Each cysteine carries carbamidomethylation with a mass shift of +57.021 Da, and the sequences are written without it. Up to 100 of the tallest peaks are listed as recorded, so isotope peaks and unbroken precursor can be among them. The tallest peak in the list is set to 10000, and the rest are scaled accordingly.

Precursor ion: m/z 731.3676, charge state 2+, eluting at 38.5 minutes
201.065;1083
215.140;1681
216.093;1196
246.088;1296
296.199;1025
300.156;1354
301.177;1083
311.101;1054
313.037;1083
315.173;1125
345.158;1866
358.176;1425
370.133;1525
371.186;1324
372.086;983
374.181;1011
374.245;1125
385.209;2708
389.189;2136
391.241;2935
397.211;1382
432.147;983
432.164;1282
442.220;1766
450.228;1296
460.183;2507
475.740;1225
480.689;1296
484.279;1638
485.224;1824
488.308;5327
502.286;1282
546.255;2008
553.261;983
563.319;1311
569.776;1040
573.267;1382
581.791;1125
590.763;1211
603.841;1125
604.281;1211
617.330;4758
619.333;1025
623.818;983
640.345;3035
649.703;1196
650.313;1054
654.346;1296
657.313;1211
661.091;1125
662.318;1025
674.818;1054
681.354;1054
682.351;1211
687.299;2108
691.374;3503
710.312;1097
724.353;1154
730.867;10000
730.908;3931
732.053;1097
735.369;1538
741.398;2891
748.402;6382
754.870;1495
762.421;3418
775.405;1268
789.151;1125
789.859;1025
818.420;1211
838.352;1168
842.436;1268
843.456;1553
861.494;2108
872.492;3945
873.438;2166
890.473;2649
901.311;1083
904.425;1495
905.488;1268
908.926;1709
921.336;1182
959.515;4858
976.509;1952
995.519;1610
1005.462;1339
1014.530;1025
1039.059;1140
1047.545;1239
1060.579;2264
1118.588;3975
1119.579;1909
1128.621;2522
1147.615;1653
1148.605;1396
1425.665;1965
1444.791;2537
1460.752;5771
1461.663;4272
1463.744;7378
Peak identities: [(391.241, "y3"), (563.319, "y5"), (691.374, "y7"), (748.402, "y8"), (861.494, "y9"), (976.509, "y10"), (1047.545, "y11"), (581.791, "y12(2+)"), (300.156, "b3"), (617.330, "y6-NH3"), (573.267, "y12-NH3(2+)")]
First choice: ADIDADLGGATAMLK (90%)
Calculated mass: 1460.7181 Da; Mass error: +1.7 ppm; From protein: Translocation and assembly module TamB C-terminal domain-containing protein (CCNA_01676, A0A0H3C8I6); Species: Caulobacter vibrioides; Neutral mass: 1460.721 Da
Another precursor seems to contribute: MNVDLQSTWQLK [z=2] - b2 246.088, b3 345.158, b4 460.183, y7 890.473, y9 1118.588

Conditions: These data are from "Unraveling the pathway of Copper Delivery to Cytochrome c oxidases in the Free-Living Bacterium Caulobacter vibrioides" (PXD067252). Sample species: Caulobacter vibrioides NA1000. Experimental condition: strain: NA1000; material: whole cells. For digestion, trypsin was used. The data come from timsTOF Pro.